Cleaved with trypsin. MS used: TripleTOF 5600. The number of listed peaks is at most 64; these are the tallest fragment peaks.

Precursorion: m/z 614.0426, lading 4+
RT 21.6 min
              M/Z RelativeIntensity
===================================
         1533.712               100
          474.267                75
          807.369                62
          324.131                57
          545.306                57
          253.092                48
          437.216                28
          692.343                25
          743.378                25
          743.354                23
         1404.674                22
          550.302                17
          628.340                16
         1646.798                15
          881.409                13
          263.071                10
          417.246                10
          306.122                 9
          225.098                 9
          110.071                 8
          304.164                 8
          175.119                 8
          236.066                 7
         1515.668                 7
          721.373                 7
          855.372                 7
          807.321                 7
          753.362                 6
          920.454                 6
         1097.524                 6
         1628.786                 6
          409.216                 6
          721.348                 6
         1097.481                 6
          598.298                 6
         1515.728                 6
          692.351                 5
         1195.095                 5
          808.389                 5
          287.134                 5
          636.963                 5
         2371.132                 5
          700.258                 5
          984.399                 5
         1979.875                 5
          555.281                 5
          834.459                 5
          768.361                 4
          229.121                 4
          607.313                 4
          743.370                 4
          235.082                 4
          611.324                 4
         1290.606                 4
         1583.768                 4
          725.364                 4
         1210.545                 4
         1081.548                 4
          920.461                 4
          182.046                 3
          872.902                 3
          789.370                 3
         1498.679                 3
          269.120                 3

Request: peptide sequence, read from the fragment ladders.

Precursor: m/z 614.0426; charge: 4+; neutral mass: 2452.141 Da.

The y series is read from the C-terminus and starts from water plus a proton (19.018):
y1 175.119: +156.101 = R
y2 304.164: +129.045 = E
y3 417.246: +113.082 = L/I
y4 474.267: +57.021 = G
y5 545.306: +71.039 = A
y6 692.343: +147.037 = M(+15.99)
y7 807.369: +115.026 = D
y8 920.454: +113.085 = L/I
From the last y ion to the intact peptide (MH+): 1532.69 = a stretch that the mass alone does not identify

b ions in order from the N-terminus, measured from a proton (1.007):
b2 253.092: +252.085 = possibly D + H (order not shown)
b3 324.131: +71.039 = A
b4 437.216: +113.085 = L/I
b5 550.302: +113.086 = L/I
b6 607.313: +57.011 = G
b7 721.373: +114.060 = N
b8 834.459: +113.086 = L/I
b? 1404.674: +570.215 = a stretch that the mass alone does not identify
b? 1533.712: +129.038 = E
b? 1646.798: +113.086 = L/I

These steps get as far as [252.085]ALLGNL[570.215]ELDM[+15.9949]AGLER, leaving the gaps open. L stands for leucine or isoleucine, which have the same mass.

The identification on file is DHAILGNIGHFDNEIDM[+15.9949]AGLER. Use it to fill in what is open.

- DH: calculated 252.086, observed 252.085
- GHFDN: calculated 570.219, observed 570.215
Its calculated mass is 2452.144 Da, and the precursor gives 2452.141.

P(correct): 0.99
Fragment matches: 110.071 is imm(H) | 175.119 is y1 | 225.098 is a2 | 229.121 is y4-NH3 2+ | 235.082 is b2-H2O | 253.092 is b2 | 263.071 is internal DM[+15.9949] | 287.134 is y2-NH3 | 304.164 is y2 | 306.122 is b3-H2O | 324.131 is b3 | 409.216 is b8-NH3 2+ | 417.246 is y3 | 437.216 is b4 | 474.267 is y4 | 545.306 is y5 | 550.302 is b5 | 607.313 is b6 | 628.340 is y6-CH4SO | 636.963 is b17 3+ | 692.343 is y6 | 721.373 is b7 | 743.370 is y7-CH4SO | 789.370 is y7-H2O | 807.369 is y7 | 834.459 is b8 | 872.902 is b16-NH3 2+ | 881.409 is b16 2+ | 920.454 is y8 | 1290.606 is b12 | 1404.674 is b13 | 1533.712 is b14 | 1628.786 is b15-H2O | 1646.798 is b15 | 1979.875 is b18